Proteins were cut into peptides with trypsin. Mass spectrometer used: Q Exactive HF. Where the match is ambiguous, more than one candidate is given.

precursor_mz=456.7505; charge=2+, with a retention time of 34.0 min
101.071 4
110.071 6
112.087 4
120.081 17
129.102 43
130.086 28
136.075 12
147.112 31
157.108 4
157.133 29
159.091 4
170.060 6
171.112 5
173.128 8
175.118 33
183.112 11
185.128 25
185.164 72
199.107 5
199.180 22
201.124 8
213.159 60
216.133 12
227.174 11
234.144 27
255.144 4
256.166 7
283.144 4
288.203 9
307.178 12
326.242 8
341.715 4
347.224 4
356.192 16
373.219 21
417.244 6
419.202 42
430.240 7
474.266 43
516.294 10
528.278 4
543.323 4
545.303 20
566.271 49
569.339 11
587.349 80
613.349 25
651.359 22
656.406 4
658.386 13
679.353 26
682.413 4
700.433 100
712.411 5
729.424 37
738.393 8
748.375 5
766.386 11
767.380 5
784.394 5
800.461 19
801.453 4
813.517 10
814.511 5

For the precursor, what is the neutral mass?
Applying (m/z − 1.00728) × 2 yields 911.486 Da.

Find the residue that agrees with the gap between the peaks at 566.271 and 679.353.
The two peaks differ by 113.082; this matches leucine or isoleucine (L/I), residue mass 113.084.

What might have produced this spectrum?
{"RFDFLSK": "very likely"}

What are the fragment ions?
147.112 [y1] | 234.144 [y2] | 347.224 [y3] | 419.202 [b3] | 566.271 [b4] | 679.353 [b5] | 766.386 [b6] | 129.102 [y1-H2O] | 130.086 [y1-NH3] | 216.133 [y2-H2O] | 748.375 [b6-H2O] | 651.359 [a5] | 738.393 [a6] | 112.087 [R-NH3 immonium] | 120.081 [F immonium]

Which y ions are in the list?
y1, y2 and y3.